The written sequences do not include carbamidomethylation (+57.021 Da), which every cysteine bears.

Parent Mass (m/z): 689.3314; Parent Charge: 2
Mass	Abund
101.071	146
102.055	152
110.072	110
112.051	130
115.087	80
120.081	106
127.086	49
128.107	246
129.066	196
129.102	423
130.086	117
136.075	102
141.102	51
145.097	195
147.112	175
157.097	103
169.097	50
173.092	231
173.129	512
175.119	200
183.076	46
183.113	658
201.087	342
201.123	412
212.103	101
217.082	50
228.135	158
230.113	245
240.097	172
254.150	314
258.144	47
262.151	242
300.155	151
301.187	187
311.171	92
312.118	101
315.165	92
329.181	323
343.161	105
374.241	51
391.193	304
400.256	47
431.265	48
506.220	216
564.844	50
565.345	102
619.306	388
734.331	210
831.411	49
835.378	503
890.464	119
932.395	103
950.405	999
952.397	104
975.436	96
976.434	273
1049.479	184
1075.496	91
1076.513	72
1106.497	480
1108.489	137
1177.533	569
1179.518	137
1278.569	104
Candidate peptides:
  VTAGVDTDIDESR	99%
Calculated monoisotopic mass: 1376.6420 Da
Error: +4.6 ppm
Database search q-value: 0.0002
From protein: NAD(P)-binding domain-containing protein (D9Q98_000565, A0A9D4TYC5)
Location: 96-108
Neutral mass: 1376.648 Da
Residues the ladder does not order: none
Peaks accounted for:
- 950.405: y8
- 183.113: b2-18
- 1177.533: y11
- 173.129: a2
- 835.378: y7
- 1106.497: y10
- 129.102: GV-28 internal
- 201.123: b2
- 619.306: y5
- 329.181: b4
- 254.150: b3-18
- 391.193: y3
- 230.113: TAG internal
- 262.151: y2
- 173.092: TA internal
- 506.220: y4
- 734.331: y6
- 175.119: y1
- 129.066: AG internal
- 145.097: TA-28 internal
- 301.187: a4
- 1049.479: y9
- 228.135: AGV internal
- 102.055: immonium E
- 101.071: AG-28 internal
- 343.161: AGVD internal
- 1278.569: y12
- 932.395: y8-18
- 157.097: GV internal
- 212.103: TAG-18 internal
- 311.171: b4-18
- 217.082: DT internal

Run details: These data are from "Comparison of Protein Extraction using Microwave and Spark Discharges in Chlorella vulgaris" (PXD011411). The sample was taken from Chlorella vulgaris. Cleaved with trypsin. Instrument: Q Exactive; fragmentation: HCD.